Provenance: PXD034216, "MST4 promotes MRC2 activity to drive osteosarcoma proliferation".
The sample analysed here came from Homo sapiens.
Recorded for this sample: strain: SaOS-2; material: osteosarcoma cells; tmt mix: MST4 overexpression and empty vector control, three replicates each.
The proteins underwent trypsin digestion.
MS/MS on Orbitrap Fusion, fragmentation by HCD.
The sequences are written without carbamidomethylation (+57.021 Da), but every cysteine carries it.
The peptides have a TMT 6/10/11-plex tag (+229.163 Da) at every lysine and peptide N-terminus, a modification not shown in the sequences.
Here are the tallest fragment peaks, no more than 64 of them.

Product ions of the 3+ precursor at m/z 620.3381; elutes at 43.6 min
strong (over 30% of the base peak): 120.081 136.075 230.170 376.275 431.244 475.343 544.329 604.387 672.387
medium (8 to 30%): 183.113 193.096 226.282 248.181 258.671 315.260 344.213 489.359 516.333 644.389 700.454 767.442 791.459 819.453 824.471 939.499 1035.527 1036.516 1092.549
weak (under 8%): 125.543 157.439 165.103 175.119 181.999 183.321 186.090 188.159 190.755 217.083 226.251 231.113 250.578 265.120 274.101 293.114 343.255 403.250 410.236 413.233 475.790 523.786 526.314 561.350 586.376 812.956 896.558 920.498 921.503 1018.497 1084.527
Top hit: NSIQFTDGYEVK
Match probability: 0.99
Modified residues: only the fixed ones | Formula: C78[13C]8H133N17[15N]2O26 | Calculated mass: 1857.9878 Da | Backbone bonds with an ion: 11 of 11 | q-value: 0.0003 | Protein: Ribosomal protein S6 kinase alpha-3 (RPS6KA3, P51812) | Protein positions: 414-425 | Organism: Homo sapiens | Order not shown by the fragments: none
Matched peaks:
* 376.275 = y1
* 475.343 = y2
* 604.387 = y3
* 767.442 = y4
* 824.471 = y5
* 939.499 = y6
* 344.213 = b1
* 431.244 = b2
* 544.329 = b3
* 672.387 = b4
* 819.453 = b5
* 920.498 = b6
* 1035.527 = b7
* 1092.549 = b8
* 586.376 = y3-H2O
* 413.233 = b2-H2O
* 526.314 = b3-H2O
* 1018.497 = b7-NH3
* 403.250 = a2
* 516.333 = a3
* 644.389 = a4
* 791.459 = a5
* 217.083 = int TD
* 265.120 = int YE-CO
* 274.101 = int TDG
* 293.114 = int YE
* 120.081 = immonium F
* 136.075 = immonium Y
* 230.170 = whole tag
* 921.503 = b6 M+1